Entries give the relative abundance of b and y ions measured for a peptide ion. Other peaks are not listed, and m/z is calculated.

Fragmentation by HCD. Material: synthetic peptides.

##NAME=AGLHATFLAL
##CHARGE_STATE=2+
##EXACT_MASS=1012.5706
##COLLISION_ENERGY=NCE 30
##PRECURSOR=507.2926
# peak_mz,height,label
132.102,99,y1
203.139,86,y2
316.223,2,y3
349.685,4,b7²⁺
379.209,11,b4
406.227,11,b8²⁺
441.745,2,b9²⁺
450.246,18,b5
551.294,15,b6
635.376,6,y6
698.362,81,b7
811.446,100,b8
882.483,61,b9
//

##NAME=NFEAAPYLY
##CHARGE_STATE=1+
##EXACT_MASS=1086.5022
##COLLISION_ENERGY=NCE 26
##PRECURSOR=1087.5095
# peak_mz,height,label
262.119,9,b2
295.165,8,y2
391.161,8,b3
458.229,2,y3
462.198,20,b4
533.235,22,b5
555.281,100,y4
626.318,16,y5
630.288,3,b6
697.356,2,y6
793.352,5,b7
906.436,10,b8
//

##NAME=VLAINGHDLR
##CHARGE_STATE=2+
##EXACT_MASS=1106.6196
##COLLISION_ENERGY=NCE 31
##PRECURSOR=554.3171
# peak_mz,height,label
175.119,9,y1
213.160,60,b2
284.197,48,b3
288.203,57,y2
356.180,12,y6²⁺
397.281,2,b4
403.230,6,y3
412.722,15,y7²⁺
448.241,42,y8²⁺
504.783,23,y9²⁺
540.289,8,y4
597.310,29,y5
711.353,88,y6
820.431,9,b8
824.437,41,y7
895.474,100,y8
1008.559,8,y9
//

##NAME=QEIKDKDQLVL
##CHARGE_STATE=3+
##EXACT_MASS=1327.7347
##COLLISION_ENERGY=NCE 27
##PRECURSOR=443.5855
# peak_mz,height,label
132.102,100,y1
231.170,20,y2
258.108,15,b2
371.193,5,b3
429.222,2,b7²⁺
493.251,9,b8²⁺
549.793,25,b9²⁺
599.327,10,b10²⁺
614.314,4,b5
857.436,2,b7
//